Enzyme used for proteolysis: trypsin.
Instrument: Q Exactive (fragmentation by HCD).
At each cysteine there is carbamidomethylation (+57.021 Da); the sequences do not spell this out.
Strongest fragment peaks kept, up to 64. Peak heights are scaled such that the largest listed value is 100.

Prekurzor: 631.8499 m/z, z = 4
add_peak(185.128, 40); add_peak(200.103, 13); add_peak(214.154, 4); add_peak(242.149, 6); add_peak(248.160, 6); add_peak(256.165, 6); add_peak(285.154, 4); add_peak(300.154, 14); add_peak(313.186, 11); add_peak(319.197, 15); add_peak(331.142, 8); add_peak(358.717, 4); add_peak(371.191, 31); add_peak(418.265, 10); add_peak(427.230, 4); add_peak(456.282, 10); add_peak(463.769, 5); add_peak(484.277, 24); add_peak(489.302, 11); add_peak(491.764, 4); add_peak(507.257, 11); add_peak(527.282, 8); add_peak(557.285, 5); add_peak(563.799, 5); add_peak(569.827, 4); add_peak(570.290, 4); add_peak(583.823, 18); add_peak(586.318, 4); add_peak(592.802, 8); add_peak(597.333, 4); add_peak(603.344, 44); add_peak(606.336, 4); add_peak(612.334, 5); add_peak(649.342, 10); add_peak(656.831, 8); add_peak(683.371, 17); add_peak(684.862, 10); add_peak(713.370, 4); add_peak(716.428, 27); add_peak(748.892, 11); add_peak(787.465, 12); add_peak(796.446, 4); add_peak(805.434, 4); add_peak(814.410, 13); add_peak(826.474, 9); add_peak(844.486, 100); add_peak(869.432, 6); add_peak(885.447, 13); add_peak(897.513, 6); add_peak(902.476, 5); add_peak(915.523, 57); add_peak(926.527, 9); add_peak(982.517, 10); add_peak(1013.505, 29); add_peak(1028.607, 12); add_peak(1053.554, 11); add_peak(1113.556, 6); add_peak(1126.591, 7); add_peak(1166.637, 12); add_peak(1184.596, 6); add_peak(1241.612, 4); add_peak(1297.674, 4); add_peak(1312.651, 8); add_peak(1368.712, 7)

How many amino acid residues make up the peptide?
The peptide has 25 residues.

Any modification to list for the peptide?
No, none to report.

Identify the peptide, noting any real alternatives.
AIADLPSKEQLMAQIAGAINAVATK (0.99)

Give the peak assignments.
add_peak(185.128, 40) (b(2)); add_peak(200.103, 13) (int AQ); add_peak(214.154, 4) (int QL-CO); add_peak(242.149, 6) (int QL); add_peak(248.160, 6) (y(2)); add_peak(256.165, 6) (b(3)); add_peak(285.154, 4) (int NAV); add_peak(300.154, 14) (int IAD); add_peak(313.186, 11) (int PSK); add_peak(319.197, 15) (y(3)); add_peak(331.142, 8) (int MAQ); add_peak(358.717, 4) (y(7) 2+); add_peak(371.191, 31) (b(4)); add_peak(418.265, 10) (y(4)); add_peak(427.230, 4) (unassigned); add_peak(456.282, 10) (a(5)); add_peak(463.769, 5) (unassigned); add_peak(484.277, 24) (b(5)); add_peak(489.302, 11) (y(5)); add_peak(491.764, 4) (unassigned); add_peak(507.257, 11) (unassigned); add_peak(527.282, 8) (b(10) 2+); add_peak(557.285, 5) (unassigned); add_peak(563.799, 5) (unassigned); add_peak(569.827, 4) (y(12)-H2O 2+); add_peak(570.290, 4) (int PSKEQ); add_peak(583.823, 18) (b(11) 2+); add_peak(586.318, 4) (y(6)-NH3); add_peak(592.802, 8) (unassigned); add_peak(597.333, 4) (unassigned); add_peak(603.344, 44) (y(6)); add_peak(606.336, 4) (unassigned); add_peak(612.334, 5) (unassigned); add_peak(649.342, 10) (b(12) 2+); add_peak(656.831, 8) (unassigned); add_peak(683.371, 17) (int PSKEQL); add_peak(684.862, 10) (b(13) 2+); add_peak(713.370, 4) (unassigned); add_peak(716.428, 27) (y(7)); add_peak(748.892, 11) (b(14) 2+); add_peak(787.465, 12) (y(8)); add_peak(796.446, 4) (unassigned); add_peak(805.434, 4) (b(15) 2+); add_peak(814.410, 13) (unassigned); add_peak(826.474, 9) (y(9)-H2O); add_peak(844.486, 100) (y(9)); add_peak(869.432, 6) (unassigned); add_peak(885.447, 13) (unassigned); add_peak(897.513, 6) (y(10)-H2O); add_peak(902.476, 5) (unassigned); add_peak(915.523, 57) (y(10)); add_peak(926.527, 9) (unassigned); add_peak(982.517, 10) (unassigned); add_peak(1013.505, 29) (unassigned); add_peak(1028.607, 12) (y(11)); add_peak(1053.554, 11) (b(10)); add_peak(1113.556, 6) (unassigned); add_peak(1126.591, 7) (y(22)-NH3 2+); add_peak(1166.637, 12) (b(11)); add_peak(1184.596, 6) (unassigned); add_peak(1241.612, 4) (unassigned); add_peak(1297.674, 4) (b(12)); add_peak(1312.651, 8) (unassigned); add_peak(1368.712, 7) (b(13))

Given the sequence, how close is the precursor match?
-1.0 ppm, based on a calculated m/z of 631.8505.

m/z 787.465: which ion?
Ion y(8) is the peak at m/z 787.465: the last 8 residues (AINAVATK), charge 1+.

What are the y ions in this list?
y2, y3, y4, y5, y6, y7, y8, y9, y10 and y11.